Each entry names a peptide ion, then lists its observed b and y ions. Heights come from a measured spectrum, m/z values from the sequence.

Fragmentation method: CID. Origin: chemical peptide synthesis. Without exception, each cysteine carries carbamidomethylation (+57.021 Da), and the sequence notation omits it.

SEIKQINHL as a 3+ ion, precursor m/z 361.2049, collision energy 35
132.102; 1 = y1
135.084; 1 = y2^2
217.082; 16 = b2
229.634; 1 = b4^2
248.648; 1 = y4^2
269.161; 1 = y2
293.663; 1 = b5^2
312.677; 1 = y5^2
330.166; 2 = b3
376.724; 7 = y6^2
383.204; 3 = y3
407.227; 1 = b7^2
433.266; 100 = y7^2
458.261; 1 = b4
475.756; 4 = b8^2
496.288; 3 = y4
497.788; 4 = y8^2
586.320; 1 = b5
624.346; 2 = y5
699.404; 1 = b6
752.441; 1 = y6
813.446; 1 = b7

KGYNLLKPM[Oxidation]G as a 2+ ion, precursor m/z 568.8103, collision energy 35
186.124; 3 = b2
223.075; 6 = y2
281.157; 1 = y5^2
320.127; 91 = y3
345.203; 1 = b6^2
349.187; 5 = b3
394.720; 1 = y7^2
409.250; 1 = b7^2
448.222; 33 = y4
457.777; 6 = b8^2
463.230; 4 = b4
476.252; 2 = y8^2
531.294; 74 = b9^2
561.307; 40 = y5
576.314; 9 = b5
674.391; 16 = y6
689.398; 40 = b6
788.433; 17 = y7
817.493; 100 = b7
914.546; 2 = b8
951.497; 13 = y8
1008.518; 62 = y9

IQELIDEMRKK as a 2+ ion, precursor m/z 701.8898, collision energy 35
242.150; 28 = b2
275.208; 7 = y2
346.200; 3 = y5^2
371.193; 54 = b3
431.309; 15 = y3
460.255; 5 = y7^2
484.277; 45 = b4
516.797; 14 = y8^2
562.349; 42 = y4
564.790; 4 = b9^2
581.318; 44 = y9^2
597.361; 16 = b5
628.837; 18 = b10^2
645.348; 44 = y10^2
691.392; 100 = y5
712.388; 9 = b6
806.419; 100 = y6
841.430; 10 = b7
919.503; 72 = y7
972.471; 7 = b8
1032.587; 53 = y8
1128.572; 28 = b9
1161.630; 73 = y9
1256.667; 39 = b10
1289.688; 1 = y10

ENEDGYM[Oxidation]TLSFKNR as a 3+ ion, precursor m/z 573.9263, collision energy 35
175.119; 1 = y1
209.132; 4 = y3^2
244.093; 2 = b2
282.666; 3 = y4^2
289.162; 2 = y2
326.182; 41 = y5^2
373.135; 1 = b3
382.724; 8 = y6^2
417.257; 2 = y3
433.248; 35 = y7^2
488.162; 1 = b4
506.766; 48 = y8^2
545.184; 1 = b5
564.325; 3 = y4
588.298; 21 = y9^2
616.808; 59 = y10^2
651.357; 1 = y5
674.322; 100 = y11^2
708.247; 1 = b6
716.308; 1 = b12^2
738.843; 40 = y12^2
764.441; 1 = y6
773.330; 1 = b13^2
795.865; 2 = y13^2
865.489; 1 = y7
956.330; 1 = b8
1069.414; 1 = b9
1232.609; 1 = y10

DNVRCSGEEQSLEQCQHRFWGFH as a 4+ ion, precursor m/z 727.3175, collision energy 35
230.077; 2 = b2
243.127; 1 = b4^2
303.145; 1 = y2
323.142; 1 = b5^2
329.146; 1 = b3
329.496; 1 = y7^3
347.161; 1 = y5^2
360.167; 2 = y3
366.658; 1 = b6^2
372.182; 1 = y8^3
395.169; 1 = b7^2
425.211; 2 = y6^2
425.526; 2 = y9^3
459.690; 5 = b8^2
468.212; 2 = y10^3
485.247; 5 = b4
493.741; 2 = y7^2
511.226; 2 = y11^3
524.212; 12 = b9^2
546.246; 3 = y4
548.921; 7 = y12^3
557.770; 1 = y8^2
577.932; 10 = y13^3
588.241; 7 = b10^2
620.618; 5 = y14^3
631.757; 12 = b11^2
637.785; 11 = y9^2
645.277; 4 = b5
663.632; 8 = y15^3
688.299; 5 = b12^2
693.314; 14 = y5
701.815; 12 = y10^2
732.309; 4 = b6
738.652; 2 = b18^3
752.820; 2 = b13^2
754.664; 2 = y18^3
766.336; 48 = y11^2
787.675; 3 = b19^3
789.331; 15 = b7
822.878; 52 = y12^2
849.415; 4 = y6
849.701; 4 = b20^3
860.042; 8 = y20^3
866.394; 100 = y13^2
868.708; 12 = b21^3
893.064; 5 = y21^3
896.865; 2 = b15^2
917.731; 13 = b22^3
918.373; 88 = b8
930.423; 21 = y14^2
986.474; 10 = y7
994.945; 13 = y15^2
1029.424; 3 = b17^2
1047.416; 15 = b9
1059.466; 1 = y16^2
1087.977; 2 = y17^2
1107.474; 1 = b18^2
1114.533; 1 = y8
1131.493; 1 = y18^2
1175.475; 4 = b10
1181.008; 1 = b19^2
1211.508; 1 = y19^2
1262.507; 2 = b11
1274.564; 1 = y9
1339.093; 1 = y21^2
1375.591; 1 = b12
1402.622; 1 = y10
1504.633; 1 = b13
1531.665; 1 = y11
1632.692; 1 = b14

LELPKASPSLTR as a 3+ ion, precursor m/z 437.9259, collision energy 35
175.119; 1 = y1
195.129; 1 = y3^2
243.134; 31 = b2
276.167; 1 = y2
287.171; 10 = y5^2
291.186; 1 = b5^2
326.705; 1 = b6^2
330.687; 1 = y6^2
356.218; 7 = b3
370.221; 2 = b7^2
389.251; 3 = y3
418.747; 2 = b8^2
430.253; 3 = y8^2
453.271; 1 = b4
462.263; 1 = b9^2
476.283; 4 = y4
478.780; 34 = y9^2
518.805; 1 = b10^2
535.322; 100 = y10^2
569.329; 1 = b11^2
573.336; 4 = y5
581.366; 1 = b5
599.843; 15 = y11^2
652.403; 1 = b6
660.367; 1 = y6
731.405; 1 = y7
739.435; 4 = b7
859.500; 1 = y8
923.520; 1 = b9
956.552; 1 = y9

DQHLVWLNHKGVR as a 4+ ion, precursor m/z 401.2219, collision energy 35
153.773; 1 = y4^3
166.108; 1 = y3^2
175.119; 4 = y1
191.079; 1 = b3^2
199.459; 2 = y5^3
230.156; 2 = y4^2
244.093; 6 = b2
247.622; 1 = b4^2
274.187; 16 = y2
275.168; 5 = y7^3
297.156; 15 = b5^2
298.685; 3 = y5^2
331.209; 15 = y3
337.195; 36 = y8^3
355.706; 14 = y6^2
370.217; 4 = y9^3
381.152; 4 = b3
381.861; 47 = b9^3
390.195; 13 = b6^2
412.248; 44 = y7^2
424.560; 3 = b10^3
443.567; 1 = b11^3
446.737; 4 = b7^2
453.598; 42 = y11^3
459.304; 3 = y4
476.590; 3 = b12^3
494.236; 15 = b4
503.759; 1 = b8^2
505.288; 100 = y8^2
554.822; 8 = y9^2
593.304; 15 = b5
596.363; 1 = y5
611.364; 1 = y10^2
636.336; 1 = b10^2
710.406; 1 = y6
714.381; 1 = b12^2
743.923; 1 = y12^2
779.383; 1 = b6

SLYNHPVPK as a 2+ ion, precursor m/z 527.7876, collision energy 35
201.123; 11 = b2
244.166; 48 = y2
289.176; 2 = y5^2
308.148; 1 = b5^2
343.234; 4 = y3
346.198; 2 = y6^2
364.187; 4 = b3
406.208; 1 = b7^2
427.730; 73 = y7^2
440.287; 53 = y4
454.735; 3 = b8^2
478.230; 4 = b4
484.272; 14 = y8^2
577.346; 17 = y5
615.289; 37 = b5
691.389; 33 = y6
712.341; 3 = b6
811.410; 100 = b7
854.452; 78 = y7
908.462; 4 = b8
967.536; 1 = y8

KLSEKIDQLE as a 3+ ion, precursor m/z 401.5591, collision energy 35
148.060; 19 = y1
165.113; 1 = b3^2
242.186; 2 = b2
261.145; 4 = y2
293.682; 1 = b5^2
329.218; 1 = b3
350.224; 2 = b6^2
373.208; 1 = y6^2
389.203; 1 = y3
407.737; 2 = b7^2
437.729; 1 = y7^2
458.261; 3 = b4
471.766; 19 = b8^2
481.245; 1 = y8^2
504.230; 1 = y4
528.308; 100 = b9^2
537.787; 3 = y9^2
586.356; 1 = b5
617.314; 1 = y5
699.440; 1 = b6
745.409; 1 = y6
814.467; 2 = b7
874.452; 1 = y7
942.525; 1 = b8

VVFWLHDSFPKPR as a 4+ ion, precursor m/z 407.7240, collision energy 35
166.445; 1 = y4^3
175.119; 1 = y1
199.144; 30 = b2
215.467; 1 = y5^3
244.478; 1 = y6^3
249.163; 17 = y4^2
272.172; 1 = y2
282.820; 1 = y7^3
322.698; 1 = y5^2
328.507; 2 = y8^3
346.213; 1 = b3
366.201; 16 = y9^3
366.214; 16 = y6^2
423.727; 2 = y7^2
428.228; 10 = y10^3
449.235; 1 = b7^2
485.259; 1 = b12^3
492.257; 11 = y8^2
492.751; 11 = b8^2
497.319; 2 = y4
510.273; 100 = y12^3
532.292; 1 = b4
548.799; 32 = y9^2
566.285; 1 = b9^2
641.838; 10 = y10^2
645.376; 1 = b5
715.372; 1 = y11^2
731.420; 1 = y6
846.447; 1 = y7
983.506; 1 = y8
984.494; 1 = b8
1131.562; 1 = b9

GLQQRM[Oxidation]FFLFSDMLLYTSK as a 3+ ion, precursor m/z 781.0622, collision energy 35
234.145; 2 = y2
292.169; 1 = b5^2
299.171; 1 = b3
306.174; 1 = y5^2
335.193; 14 = y3
427.230; 3 = b4
428.236; 2 = y7^2
439.221; 3 = b7^2
498.256; 56 = y4
512.755; 9 = b8^2
529.265; 2 = y9^2
569.297; 26 = b9^2
583.331; 7 = b5
602.800; 10 = y10^2
611.340; 30 = y5
642.832; 15 = b10^2
659.342; 8 = y11^2
686.348; 19 = b11^2
724.424; 28 = y6
730.366; 11 = b6
743.861; 15 = b12^2
806.410; 1 = y13^2
809.381; 16 = b13^2
855.464; 8 = y7
865.923; 22 = b14^2
877.435; 6 = b7
922.465; 100 = b15^2
957.978; 3 = y15^2
970.491; 16 = y8
1022.008; 2 = y16^2
1024.503; 8 = b8
1057.523; 26 = y9
1086.037; 2 = y17^2
1098.037; 3 = b18^2
1137.587; 10 = b9
1204.592; 19 = y10
1284.656; 1 = b10
1317.676; 7 = y11
1371.688; 1 = b11
1464.744; 1 = y12
1486.715; 1 = b12
1611.813; 1 = y13
1730.839; 1 = b14
1843.923; 1 = b15